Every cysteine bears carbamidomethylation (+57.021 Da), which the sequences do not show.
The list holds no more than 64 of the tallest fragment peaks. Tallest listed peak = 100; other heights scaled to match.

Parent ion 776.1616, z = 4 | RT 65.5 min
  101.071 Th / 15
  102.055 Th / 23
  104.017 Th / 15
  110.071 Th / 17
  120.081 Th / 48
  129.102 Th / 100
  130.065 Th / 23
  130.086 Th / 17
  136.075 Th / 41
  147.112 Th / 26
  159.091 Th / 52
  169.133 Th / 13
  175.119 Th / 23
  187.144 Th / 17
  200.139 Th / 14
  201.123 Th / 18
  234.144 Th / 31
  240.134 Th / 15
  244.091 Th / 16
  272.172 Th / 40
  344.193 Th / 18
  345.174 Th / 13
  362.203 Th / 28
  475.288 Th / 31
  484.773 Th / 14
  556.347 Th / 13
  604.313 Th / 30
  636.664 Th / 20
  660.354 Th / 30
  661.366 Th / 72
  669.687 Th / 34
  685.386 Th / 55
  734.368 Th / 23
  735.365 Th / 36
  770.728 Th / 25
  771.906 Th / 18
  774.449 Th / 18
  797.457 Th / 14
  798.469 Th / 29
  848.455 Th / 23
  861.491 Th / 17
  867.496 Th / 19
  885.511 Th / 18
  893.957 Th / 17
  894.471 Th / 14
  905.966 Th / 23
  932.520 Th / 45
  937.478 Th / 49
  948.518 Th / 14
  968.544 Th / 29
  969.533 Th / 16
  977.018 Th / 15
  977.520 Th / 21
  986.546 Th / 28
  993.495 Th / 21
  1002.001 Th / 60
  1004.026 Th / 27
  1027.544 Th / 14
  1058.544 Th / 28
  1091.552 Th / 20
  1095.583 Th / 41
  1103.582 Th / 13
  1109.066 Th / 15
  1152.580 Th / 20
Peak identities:
| m/z | ion |
|---|---|
| 129.102 | y1-H2O |
| 661.366 | y5 |
| 1002.001 | y17²⁺ |
| 685.386 | b7 |
| 159.091 | immonium W |
| 937.478 | y16²⁺ |
| 932.520 | y8 |
| 1095.583 | y9 |
| 136.075 | immonium Y |
| 669.687 | b19³⁺ |
| 234.144 | y2 |
| 475.288 | y4 |
| 604.313 | b17³⁺ |
| 798.469 | b8 |
| 968.544 | b10-H2O |
| 986.546 | b10 |
| 1058.544 | y18²⁺ |
| 362.203 | y3 |
| 1004.026 | b19²⁺ |
| 147.112 | y1 |
| 905.966 | b17²⁺ |
| 848.455 | b16²⁺ |
| 102.055 | immonium E |
| 993.495 | y17-NH3²⁺ |
| 636.664 | b18³⁺ |
| 1152.580 | y20²⁺ |
| 867.496 | b9-H2O |
| 771.906 | parent-NH3⁴⁺ |
| 344.193 | y3-H2O |
| 774.449 | y6 |
| 201.123 | internal-SL |
| 893.957 | y15²⁺ |
| 110.071 | immonium H |
| 130.086 | y1-NH3 |
| 1109.066 | y19²⁺ |
| 101.071 | immonium Q |
| 484.773 | b10-H2O²⁺ |
| 556.347 | b6 |
| 345.174 | y3-NH3 |
Rank 1: KGSLVAELSTIESSHRDPVYGTIWLQSK (99%)
Modifications: none | Molecular formula: C138H221N37O44 | Theoretical neutral mass: 3100.6193 Da | Precursor mass error: -0.7 ppm | Bond coverage: 19 of 27 | Neutral mass: 3100.617 Da

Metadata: Material from Homo sapiens was analysed. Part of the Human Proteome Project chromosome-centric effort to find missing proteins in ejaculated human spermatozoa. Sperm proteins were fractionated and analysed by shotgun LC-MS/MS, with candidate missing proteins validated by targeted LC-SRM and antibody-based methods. Sample details: material: ejaculated spermatozoa. The proteins had been digested by trypsin. Frag. method: HCD.